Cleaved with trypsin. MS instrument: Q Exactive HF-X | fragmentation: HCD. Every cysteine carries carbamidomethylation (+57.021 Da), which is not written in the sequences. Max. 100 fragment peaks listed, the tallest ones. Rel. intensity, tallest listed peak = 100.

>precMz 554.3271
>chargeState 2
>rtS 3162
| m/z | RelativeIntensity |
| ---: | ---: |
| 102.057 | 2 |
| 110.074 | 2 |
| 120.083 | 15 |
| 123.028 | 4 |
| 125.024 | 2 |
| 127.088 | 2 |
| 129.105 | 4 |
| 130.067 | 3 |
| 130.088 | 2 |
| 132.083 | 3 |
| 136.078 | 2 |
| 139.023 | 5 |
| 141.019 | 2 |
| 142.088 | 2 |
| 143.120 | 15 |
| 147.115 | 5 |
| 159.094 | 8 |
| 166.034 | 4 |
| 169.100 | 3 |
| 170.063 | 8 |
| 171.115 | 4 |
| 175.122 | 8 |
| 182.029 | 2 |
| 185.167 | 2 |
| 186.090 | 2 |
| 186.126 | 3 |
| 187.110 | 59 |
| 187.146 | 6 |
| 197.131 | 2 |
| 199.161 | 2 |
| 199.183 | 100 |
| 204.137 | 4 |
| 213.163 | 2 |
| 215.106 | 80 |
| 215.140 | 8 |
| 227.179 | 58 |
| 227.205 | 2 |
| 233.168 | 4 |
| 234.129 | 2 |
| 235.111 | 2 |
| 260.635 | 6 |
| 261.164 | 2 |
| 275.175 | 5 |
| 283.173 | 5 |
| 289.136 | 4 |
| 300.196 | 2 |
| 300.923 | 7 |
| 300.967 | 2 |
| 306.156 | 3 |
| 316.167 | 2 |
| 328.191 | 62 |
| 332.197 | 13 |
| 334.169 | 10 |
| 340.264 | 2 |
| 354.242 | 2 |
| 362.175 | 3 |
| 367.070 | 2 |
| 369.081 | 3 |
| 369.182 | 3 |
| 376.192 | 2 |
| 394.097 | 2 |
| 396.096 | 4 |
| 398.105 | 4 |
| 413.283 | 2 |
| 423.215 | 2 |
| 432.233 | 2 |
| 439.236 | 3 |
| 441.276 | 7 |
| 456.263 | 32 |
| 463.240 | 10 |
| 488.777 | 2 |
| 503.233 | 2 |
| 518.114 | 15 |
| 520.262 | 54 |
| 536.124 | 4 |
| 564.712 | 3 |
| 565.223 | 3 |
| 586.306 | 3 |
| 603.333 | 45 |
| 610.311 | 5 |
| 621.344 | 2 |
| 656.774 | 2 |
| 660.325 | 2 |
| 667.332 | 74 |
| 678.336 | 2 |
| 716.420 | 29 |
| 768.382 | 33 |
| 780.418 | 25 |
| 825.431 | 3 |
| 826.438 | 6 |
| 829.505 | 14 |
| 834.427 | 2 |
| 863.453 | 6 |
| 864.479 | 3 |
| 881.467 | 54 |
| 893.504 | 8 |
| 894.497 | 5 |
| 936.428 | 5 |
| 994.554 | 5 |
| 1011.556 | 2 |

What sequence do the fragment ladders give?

Precursor record: m/z 554.3271 | charge 2+ | neutral mass 1106.640 Da.

For the y series, read from the C-terminus and start from water plus a proton (19.018):
y1 147.115: +128.097 = K
y2 204.137: +57.022 = G
y3 275.175: +71.038 = A
y4 332.197: +57.022 = G
y5 463.240: +131.043 = M
y6 610.311: +147.071 = F
y7 667.332: +57.021 = G
y8 768.382: +101.050 = T
y9 881.467: +113.085 = L/I
y10 994.554: +113.087 = L/I
Last y -> MH+ (whole peptide): 113.09 = L/I

Reading from the N-terminal end, the b series starts at a proton (1.007):
b2 227.179: +226.172 = a gap consistent with L/I + L/I
b3 340.264: +113.085 = L/I

The peptide in the match is IILTGFMGAGK, at 1106.616 Da by calculation. The ladders do not distinguish L from I.

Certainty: highly likely
Matched peaks: 120.08 = Imm-F, 129.11 = y1-H2O+, 130.09 = y1-NH3+, 147.12 = y1+, 186.09 = internal-GAG, 186.13 = y2-H2O+, 187.11 = y2-NH3+, 187.15 = internal-LT-CO, 197.13 = internal-LT-H2O, 199.18 = a2+, 204.14 = y2+, 215.14 = internal-LT, 227.18 = b2+, 275.18 = y3+, 332.20 = y4+, 334.17 = y7++, 340.26 = b3+, 432.23 = y9-H2O++, 463.24 = y5+, 488.78 = y10-H2O++, 610.31 = y6+, 667.33 = y7+, 768.38 = y8+, 863.45 = y9-H2O+, 881.47 = y9+, 994.55 = y10+
Apparently also in the isolation window: DVLLFPTM[Oxidation]R [z=2] - 175.12 = y1+, 215.11 = b2+, 328.19 = b3+, 441.28 = b4+, 520.26 = y4+, 780.42 = y6+, 893.50 = y7+